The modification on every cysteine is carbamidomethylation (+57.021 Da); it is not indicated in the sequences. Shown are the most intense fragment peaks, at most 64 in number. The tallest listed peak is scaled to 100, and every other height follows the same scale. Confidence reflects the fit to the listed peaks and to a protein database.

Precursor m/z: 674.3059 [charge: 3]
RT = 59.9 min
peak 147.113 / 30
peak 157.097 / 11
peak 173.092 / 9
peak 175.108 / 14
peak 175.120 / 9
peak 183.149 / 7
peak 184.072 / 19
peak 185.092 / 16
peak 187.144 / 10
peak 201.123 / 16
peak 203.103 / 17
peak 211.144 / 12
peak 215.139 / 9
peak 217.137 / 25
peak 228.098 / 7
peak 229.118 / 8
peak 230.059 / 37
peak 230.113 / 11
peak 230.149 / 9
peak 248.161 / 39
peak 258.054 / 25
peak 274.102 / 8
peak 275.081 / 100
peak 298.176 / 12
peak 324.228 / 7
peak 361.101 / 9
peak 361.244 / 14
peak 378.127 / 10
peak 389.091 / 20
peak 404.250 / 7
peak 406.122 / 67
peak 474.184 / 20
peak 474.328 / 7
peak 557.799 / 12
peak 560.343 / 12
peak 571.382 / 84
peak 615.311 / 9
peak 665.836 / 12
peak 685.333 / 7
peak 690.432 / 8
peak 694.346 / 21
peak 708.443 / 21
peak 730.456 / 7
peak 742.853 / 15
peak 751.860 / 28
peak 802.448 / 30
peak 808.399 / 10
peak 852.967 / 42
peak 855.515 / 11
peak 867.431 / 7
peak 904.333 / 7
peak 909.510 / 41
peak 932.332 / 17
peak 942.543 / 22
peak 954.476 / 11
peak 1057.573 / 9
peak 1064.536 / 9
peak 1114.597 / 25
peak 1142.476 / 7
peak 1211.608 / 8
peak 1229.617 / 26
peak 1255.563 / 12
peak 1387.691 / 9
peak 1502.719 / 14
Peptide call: CNMIN[Deamidated]GTDGDSFHPLITK
How sure: 0.99
Also possible: none
Modified residues: deamidation on N5; Formula: C85H133N23O30S2; Monoisotopic mass: 2019.9030 Da; Share of listed intensity explained: 63%; Source protein: Lysosome membrane protein 2 (SCARB2, Q14108); Order taken from the database: C1-N2
Assignments:
147.113 → y1
248.161 → y2
361.244 → y3
474.328 → y4
571.382 → y5
708.443 → y6
855.515 → y7
942.543 → y8
1057.573 → y9
1114.597 → y10
557.799 → y10^2
1229.617 → y11
615.311 → y11^2
665.836 → y12^2
1387.691 → y13
694.346 → y13^2
1502.719 → y14
751.860 → y14^2
808.399 → y15^2
275.081 → b2
406.122 → b3
230.149 → y2-H2O
690.432 → y6-H2O
1211.608 → y11-H2O
742.853 → y14-H2O^2
258.054 → b2-NH3
389.091 → b3-NH3
378.127 → a3
183.149 → internal PL-CO
187.144 → internal IT-CO
201.123 → internal IN[Deamidated]-CO
211.144 → internal PL
215.139 → internal IT
229.118 → internal IN[Deamidated]
274.102 → internal N[Deamidated]GT
324.228 → internal PLI

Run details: The sample analysed here came from Homo sapiens. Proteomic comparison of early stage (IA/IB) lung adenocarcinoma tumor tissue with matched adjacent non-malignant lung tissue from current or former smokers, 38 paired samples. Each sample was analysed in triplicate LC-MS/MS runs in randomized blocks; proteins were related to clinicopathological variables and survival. Sample details: material: lung tissue; clinical group: lung adenocarcinoma tumor; method: nanoLC-MS/MS, Q Exactive Plus, data-dependent, label-free. Protease: trypsin. Fragmentation | HCD.